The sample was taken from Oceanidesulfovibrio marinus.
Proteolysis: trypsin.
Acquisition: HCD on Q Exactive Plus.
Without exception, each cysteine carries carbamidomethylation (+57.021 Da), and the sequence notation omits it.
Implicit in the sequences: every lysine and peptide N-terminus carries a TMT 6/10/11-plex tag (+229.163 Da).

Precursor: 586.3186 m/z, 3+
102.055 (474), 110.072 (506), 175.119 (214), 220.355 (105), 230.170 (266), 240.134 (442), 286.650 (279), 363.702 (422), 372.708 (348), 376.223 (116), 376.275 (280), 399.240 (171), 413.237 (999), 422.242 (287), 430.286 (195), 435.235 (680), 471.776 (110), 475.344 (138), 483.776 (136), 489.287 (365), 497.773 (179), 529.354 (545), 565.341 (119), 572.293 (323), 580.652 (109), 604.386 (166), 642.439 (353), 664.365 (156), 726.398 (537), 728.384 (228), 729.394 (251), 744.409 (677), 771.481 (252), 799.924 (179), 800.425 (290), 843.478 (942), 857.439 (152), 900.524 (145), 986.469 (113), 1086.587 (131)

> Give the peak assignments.
175.119 y1 | 435.235 y3 | 572.293 y4 | 286.650 y4 2+ | 728.384 y6 | 986.469 y8 | 430.286 b2 | 529.354 b3 | 642.439 b4 | 771.481 b5 | 900.524 b6 | 1086.587 b8 | 102.055 imm. E | 110.072 imm. H | 230.170 cleaved tag

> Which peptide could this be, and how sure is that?
* SLVLEEEGVHPYR	0.99

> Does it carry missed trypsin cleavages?
Missed sites: 0.

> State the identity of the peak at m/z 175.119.
The peak at m/z 175.119 is the ion y1, which here means the last residue (R), charge 1+.

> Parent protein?
ABC transporter (DQK91_16805, A0A6P1ZCE5), residues 316 to 328.